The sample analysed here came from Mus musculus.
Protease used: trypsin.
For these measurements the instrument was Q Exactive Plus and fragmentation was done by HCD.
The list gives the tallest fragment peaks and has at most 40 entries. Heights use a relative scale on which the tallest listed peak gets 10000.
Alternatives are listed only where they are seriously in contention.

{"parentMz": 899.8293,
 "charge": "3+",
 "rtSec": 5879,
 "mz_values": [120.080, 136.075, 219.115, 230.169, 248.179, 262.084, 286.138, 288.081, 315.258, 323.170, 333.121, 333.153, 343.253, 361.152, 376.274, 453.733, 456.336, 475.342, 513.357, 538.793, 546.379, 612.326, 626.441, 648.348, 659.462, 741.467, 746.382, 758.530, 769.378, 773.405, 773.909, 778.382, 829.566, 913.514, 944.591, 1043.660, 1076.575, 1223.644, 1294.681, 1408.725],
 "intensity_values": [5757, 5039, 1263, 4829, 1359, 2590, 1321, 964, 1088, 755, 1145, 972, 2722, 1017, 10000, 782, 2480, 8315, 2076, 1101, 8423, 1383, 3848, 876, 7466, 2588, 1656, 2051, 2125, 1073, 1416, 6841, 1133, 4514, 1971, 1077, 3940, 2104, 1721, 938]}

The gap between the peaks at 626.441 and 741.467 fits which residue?
The difference is 115.026, which corresponds to asparagine (N) with deamidation, residue mass 115.027.

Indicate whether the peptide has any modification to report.
Yes, it is modified: a TMT 6/10/11-plex tag on the N-terminus, deamidation on N5, oxidation on M12 and a TMT 6/10/11-plex tag on K21.

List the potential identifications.
[TMT6plex]-IIGIN[Deamidated]GDYFANM[Oxidation]VVDAVLAVK[TMT6plex] (0.99)

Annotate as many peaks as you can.
- y1, 376.27
- y3, 546.38
- y2, 475.34
- y4, 659.46
- Imm-F, 120.08
- Imm-Y, 136.08
- intact tag, 230.17
- b7, 913.51
- b8, 1076.58
- b4, 626.44
- b1, 343.25
- internal-NM[Oxidation], 262.08
- b5, 741.47
- b2, 456.34
- b9, 1223.64
- b3, 513.36
- y5, 758.53
- y7, 944.59
- b10, 1294.68
- internal-GIN[Deamidated], 286.14
- internal-ANM[Oxidation], 333.12
- y6, 829.57
- a1, 315.26
- y8, 1043.66
- internal-NM[Oxidation]V, 361.15
- internal-FAN, 333.15
- internal-N[Deamidated]GD, 288.08
- b11, 1408.73

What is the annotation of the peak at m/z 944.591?
m/z 944.591 represents y7, namely the last 7 residues (DAVLAVK), charge 1+.

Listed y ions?
y1, y2, y3, y4, y5, y6, y7 and y8.